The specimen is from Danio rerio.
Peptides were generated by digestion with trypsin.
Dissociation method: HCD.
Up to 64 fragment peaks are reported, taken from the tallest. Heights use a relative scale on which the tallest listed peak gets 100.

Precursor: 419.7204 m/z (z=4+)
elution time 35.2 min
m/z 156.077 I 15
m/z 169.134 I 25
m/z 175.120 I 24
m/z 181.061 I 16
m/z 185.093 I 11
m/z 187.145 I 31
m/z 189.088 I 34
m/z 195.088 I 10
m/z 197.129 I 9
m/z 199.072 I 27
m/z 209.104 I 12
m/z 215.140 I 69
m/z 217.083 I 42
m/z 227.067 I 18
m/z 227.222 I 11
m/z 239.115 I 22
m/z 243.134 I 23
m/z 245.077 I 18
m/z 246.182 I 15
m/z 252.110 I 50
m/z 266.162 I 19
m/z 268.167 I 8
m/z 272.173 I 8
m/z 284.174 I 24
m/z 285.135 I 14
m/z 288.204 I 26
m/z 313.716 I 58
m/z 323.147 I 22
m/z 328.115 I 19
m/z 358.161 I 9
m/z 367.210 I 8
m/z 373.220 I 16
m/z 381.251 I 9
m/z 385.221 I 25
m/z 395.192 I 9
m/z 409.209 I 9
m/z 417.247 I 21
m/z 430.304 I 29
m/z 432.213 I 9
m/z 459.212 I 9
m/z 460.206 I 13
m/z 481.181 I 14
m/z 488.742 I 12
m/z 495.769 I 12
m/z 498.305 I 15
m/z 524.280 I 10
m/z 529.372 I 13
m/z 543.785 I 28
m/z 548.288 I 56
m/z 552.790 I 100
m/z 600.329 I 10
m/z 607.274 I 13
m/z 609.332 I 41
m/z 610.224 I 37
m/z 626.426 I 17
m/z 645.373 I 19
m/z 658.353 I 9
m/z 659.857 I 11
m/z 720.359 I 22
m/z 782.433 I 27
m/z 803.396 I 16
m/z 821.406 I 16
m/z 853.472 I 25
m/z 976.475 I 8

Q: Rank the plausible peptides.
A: LEDTLGGHAHFITHK
Assignment confidence: confident, 99%

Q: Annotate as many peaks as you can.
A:
215.140: a2
243.134: b2
266.162: y2-H2O
284.174: y2
323.147: internal-GGHA
358.161: b3
367.210: y3-H2O
385.221: y3
459.212: b4
495.769: y8²⁺
498.305: y4
524.280: y9²⁺
543.785: y10-H2O²⁺
552.790: y10²⁺
600.329: y11-H2O²⁺
609.332: y11²⁺
645.373: y5
659.857: y12²⁺
782.433: y6
853.472: y7
Probably co-isolated: NHDNEVMELR, 3+, precursor 419.53. Ions: y1 175.120, b2 252.110, y2 288.204, y3 417.247, b4 481.181, y4 548.288, b5 610.224